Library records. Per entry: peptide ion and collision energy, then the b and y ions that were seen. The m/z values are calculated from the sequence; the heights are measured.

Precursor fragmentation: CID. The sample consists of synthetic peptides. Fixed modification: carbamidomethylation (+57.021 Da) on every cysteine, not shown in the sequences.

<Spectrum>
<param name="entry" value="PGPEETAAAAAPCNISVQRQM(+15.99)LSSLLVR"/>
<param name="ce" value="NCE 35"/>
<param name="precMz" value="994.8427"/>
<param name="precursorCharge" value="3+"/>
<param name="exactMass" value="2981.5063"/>
<mz>1080.075 1115.593 1044.556 1151.112 1009.038 1237.154 1186.630 895.416 1301.676 966.453 1155.054 824.378 753.341 510.219 682.304 381.177 766.932 611.267 823.475 1223.536 1366.197 674.420 1098.512 337.713 880.496 1062.598 1355.170 1404.705 787.504 934.539 1337.579 1450.663</mz>
<abundance>1.00 0.87 0.85 0.77 0.59 0.51 0.43 0.32 0.30 0.29 0.28 0.23 0.17 0.14 0.13 0.12 0.09 0.06 0.06 0.06 0.06 0.04 0.04 0.03 0.03 0.03 0.03 0.03 0.01 0.01 0.01 0.01</abundance>
<ann>"y19^2" "y20^2" "y18^2" "y21^2" "y17^2" "y23^2" "y22^2" "b10" "y24^2" "b11" "b22^2" "b9" "b8" "b5" "b7" "b4" "y13^2" "b6" "y14^2" "b13" "y25^2" "y6" "b21^2" "y6^2" "y15^2" "y9" "b26^2" "b27^2" "y7" "y8" "b14" "b15"</ann>
</Spectrum>

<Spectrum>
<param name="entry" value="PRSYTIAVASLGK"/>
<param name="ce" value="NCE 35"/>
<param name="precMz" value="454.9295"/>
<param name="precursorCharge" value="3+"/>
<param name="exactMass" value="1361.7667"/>
<mz>475.287 574.356 395.216 645.393 359.698 444.751 323.200 718.388 404.250 605.304 789.425 287.682 379.742 633.364 480.269 580.327 608.838 303.156 171.100 504.257 523.785 430.266 317.218 555.314 204.134 758.477 341.193 511.798 147.113 238.147 252.632 254.161 888.494</mz>
<abundance>1.00 0.92 0.89 0.83 0.70 0.63 0.47 0.43 0.42 0.39 0.31 0.30 0.24 0.24 0.20 0.16 0.14 0.12 0.11 0.10 0.10 0.08 0.07 0.06 0.05 0.05 0.04 0.04 0.03 0.02 0.02 0.02 0.01</abundance>
<ann>"y5" "y6" "b7^2" "y7" "b6^2" "b8^2" "y7^2" "b6" "y4" "b5" "b7" "y6^2" "y8^2" "y12^2" "b9^2" "b11^2" "b12^2" "b5^2" "b3^2" "b4" "b10^2" "y9^2" "y3" "y11^2" "y2" "y8" "b3" "y10^2" "y1" "y5^2" "b4^2" "b2" "b8"</ann>
</Spectrum>

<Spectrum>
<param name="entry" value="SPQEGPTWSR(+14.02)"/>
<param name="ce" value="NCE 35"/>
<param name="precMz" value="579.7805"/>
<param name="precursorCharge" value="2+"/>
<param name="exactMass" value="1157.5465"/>
<mz>717.368 846.410 660.346 536.265 442.193 487.738 499.215 974.469 276.167 462.246 970.427 563.294 313.151 189.135 423.709 185.092 359.188 883.394 330.677 697.315</mz>
<abundance>1.00 0.52 0.50 0.46 0.35 0.31 0.20 0.20 0.19 0.16 0.10 0.09 0.07 0.05 0.05 0.04 0.04 0.04 0.03 0.03</abundance>
<ann>"y6" "y7" "y5" "y9^2" "b4" "y8^2" "b5" "y8" "y2" "y3" "b9" "y4" "b3" "y1" "y7^2" "b2" "y6^2" "b8" "y5^2" "b7"</ann>
</Spectrum>

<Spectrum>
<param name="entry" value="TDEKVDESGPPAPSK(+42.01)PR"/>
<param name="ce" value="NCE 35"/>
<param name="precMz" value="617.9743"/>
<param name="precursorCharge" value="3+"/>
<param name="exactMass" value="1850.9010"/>
<mz>446.256 626.362 794.452 961.411 529.735 313.685 474.767 518.283 697.399 790.876 578.262 817.357 818.420 904.389 1226.554 272.172 573.288 582.804 640.318 688.315 689.852 397.730 753.899 217.082 346.124 442.277 474.219 481.209 891.505 1058.464</mz>
<abundance>1.00 0.72 0.42 0.38 0.31 0.17 0.15 0.08 0.08 0.08 0.07 0.07 0.07 0.06 0.06 0.05 0.04 0.04 0.04 0.04 0.04 0.03 0.03 0.02 0.02 0.02 0.02 0.02 0.02 0.01</abundance>
<ann>"y8^2" "y5" "y7" "b9" "b10^2" "y5^2" "y9^2" "y10^2" "y6" "b15^2" "b11^2" "b7" "y15^2" "b8" "b12" "y2" "b5" "y11^2" "y12^2" "b6" "y13^2" "y7^2" "y14^2" "b2" "b3" "y3" "b4" "b9^2" "y8" "b10"</ann>
</Spectrum>

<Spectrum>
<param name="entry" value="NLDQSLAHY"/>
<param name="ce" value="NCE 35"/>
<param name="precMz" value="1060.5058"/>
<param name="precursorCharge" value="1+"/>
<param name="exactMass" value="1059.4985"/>
<mz>879.432 742.373 718.352 833.379 590.293 390.177 319.140 503.261 671.336 946.463 471.220 558.252</mz>
<abundance>1.00 0.23 0.20 0.19 0.12 0.11 0.09 0.09 0.08 0.06 0.03 0.03</abundance>
<ann>"b8" "b7" "y6" "y7" "y5" "y3" "y2" "y4" "b6" "y8" "b4" "b5"</ann>
</Spectrum>

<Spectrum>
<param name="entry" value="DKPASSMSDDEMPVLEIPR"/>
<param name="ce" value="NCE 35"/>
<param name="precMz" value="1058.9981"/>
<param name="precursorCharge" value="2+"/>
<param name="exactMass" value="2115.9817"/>
<mz>937.437 823.504 1001.485 1400.673 1198.614 1083.587 1294.493 954.544 919.383 1034.410 1618.745 1313.641 1531.713 627.382 1705.777 1732.740 1845.824 1873.867 385.256 514.298 1163.452 1603.698 1490.614 717.324 804.356 1776.814 726.451</mz>
<abundance>1.00 0.95 0.76 0.43 0.41 0.38 0.32 0.30 0.27 0.24 0.22 0.19 0.19 0.16 0.16 0.16 0.14 0.14 0.11 0.11 0.11 0.11 0.08 0.05 0.05 0.05 0.03</abundance>
<ann>"y17^2" "y7" "y18^2" "y12" "y10" "y9" "b12" "y8" "b9" "b10" "y14" "y11" "y13" "y5" "y15" "b16" "b17" "y17" "y3" "y4" "b11" "b15" "b14" "b7" "b8" "y16" "y6"</ann>
</Spectrum>

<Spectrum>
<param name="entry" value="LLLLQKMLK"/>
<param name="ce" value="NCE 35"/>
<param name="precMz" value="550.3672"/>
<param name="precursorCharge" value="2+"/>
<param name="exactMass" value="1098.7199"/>
<mz>437.283 493.825 227.175 519.332 760.475 391.237 340.259 873.559 453.344 647.391 260.197 477.314 581.402 420.772 380.741 986.643 840.538 953.622 355.252 324.199 709.497</mz>
<abundance>1.00 0.73 0.50 0.34 0.27 0.26 0.24 0.21 0.17 0.16 0.14 0.14 0.11 0.10 0.07 0.07 0.06 0.05 0.03 0.02 0.02</abundance>
<ann>"y7^2" "y8^2" "b2" "y4" "y6" "y3" "b3" "y7" "b4" "y5" "y2" "b8^2" "b5" "b7^2" "y6^2" "y8" "b7" "b8" "b6^2" "y5^2" "b6"</ann>
</Spectrum>

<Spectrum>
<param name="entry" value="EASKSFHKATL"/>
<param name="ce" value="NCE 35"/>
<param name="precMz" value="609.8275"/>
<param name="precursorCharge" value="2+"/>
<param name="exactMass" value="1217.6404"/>
<mz>544.280 493.756 545.306 803.441 458.238 569.341 509.788 915.468 432.282 416.214 787.373 233.150 304.187 466.272 650.314 716.409 986.505 285.174 503.246</mz>
<abundance>1.00 0.56 0.52 0.36 0.32 0.32 0.20 0.20 0.16 0.12 0.12 0.08 0.08 0.08 0.08 0.08 0.08 0.04 0.04</abundance>
<ann>"b10^2" "b9^2" "y10^2" "y7" "b8^2" "y5" "y9^2" "b8" "y4" "b4" "b7" "y2" "y3" "y8^2" "b6" "y6" "b9" "y5^2" "b5"</ann>
</Spectrum>

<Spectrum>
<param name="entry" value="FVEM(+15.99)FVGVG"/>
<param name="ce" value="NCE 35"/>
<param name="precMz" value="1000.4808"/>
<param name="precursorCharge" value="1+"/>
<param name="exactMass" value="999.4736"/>
<mz>925.449 769.359 826.380 670.291 523.222 754.344</mz>
<abundance>1.00 0.24 0.14 0.05 0.02 0.02</abundance>
<ann>"b8" "b6" "b7" "b5" "b4" "y7"</ann>
</Spectrum>

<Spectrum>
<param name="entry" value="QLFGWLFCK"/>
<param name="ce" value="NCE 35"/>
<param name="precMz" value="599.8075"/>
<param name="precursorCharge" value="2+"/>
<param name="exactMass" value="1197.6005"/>
<mz>567.296 454.212 810.397 957.465 479.236 753.375 307.143 242.150 389.218 745.403 1052.502 535.778 632.319 892.472 446.240 1070.549</mz>
<abundance>1.00 0.40 0.39 0.39 0.37 0.14 0.10 0.09 0.07 0.04 0.04 0.03 0.03 0.03 0.01 0.01</abundance>
<ann>"y4" "y3" "y6" "y7" "y7^2" "y5" "y2" "b2" "b3" "b6" "b8" "y8^2" "b5" "b7" "b4" "y8"</ann>
</Spectrum>

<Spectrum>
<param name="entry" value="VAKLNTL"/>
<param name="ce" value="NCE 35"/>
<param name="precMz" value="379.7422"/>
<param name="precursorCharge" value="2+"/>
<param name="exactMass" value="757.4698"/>
<mz>588.372 171.113 659.409 627.382 132.102 314.195 526.335 233.150 347.193 299.208 412.292 460.277</mz>
<abundance>1.00 0.36 0.36 0.34 0.10 0.10 0.10 0.09 0.07 0.03 0.03 0.03</abundance>
<ann>"y5" "b2" "y6" "b6" "y1" "b6^2" "b5" "y2" "y3" "b3" "b4" "y4"</ann>
</Spectrum>